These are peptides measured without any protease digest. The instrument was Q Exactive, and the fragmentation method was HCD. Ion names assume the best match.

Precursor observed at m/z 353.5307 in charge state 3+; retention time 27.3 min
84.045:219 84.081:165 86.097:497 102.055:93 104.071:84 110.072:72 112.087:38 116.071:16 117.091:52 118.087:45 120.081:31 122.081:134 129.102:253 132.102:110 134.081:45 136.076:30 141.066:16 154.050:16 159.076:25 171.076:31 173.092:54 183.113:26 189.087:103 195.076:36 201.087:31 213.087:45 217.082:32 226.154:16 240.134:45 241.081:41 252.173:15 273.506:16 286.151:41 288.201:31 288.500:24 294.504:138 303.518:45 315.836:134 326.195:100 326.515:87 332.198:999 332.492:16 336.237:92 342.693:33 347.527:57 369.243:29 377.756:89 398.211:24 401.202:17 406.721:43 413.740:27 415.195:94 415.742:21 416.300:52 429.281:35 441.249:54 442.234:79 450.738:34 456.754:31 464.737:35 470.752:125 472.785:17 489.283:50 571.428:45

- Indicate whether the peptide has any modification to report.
  Yes. Modification list: cyclisation to pyroglutamate on the N-terminus and oxidation on M3.

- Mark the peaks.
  {"y1+": 132.10, "y2+": 288.20, "y3+": 416.30, "y5++": 336.24, "y6+++": 273.51, "b2+": 241.08, "a1+": 84.05, "a2+": 213.09, "precursor-CH4SO+++": 332.20, "precursor-H2O+++": 347.53, "imm. K-NH3": 84.08, "imm. L/I": 86.10, "imm. E": 102.06, "imm. R-NH3": 112.09}

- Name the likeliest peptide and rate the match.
  [-17.0265]-QEM[+15.9949]RVKRL
Est. probability: 0.98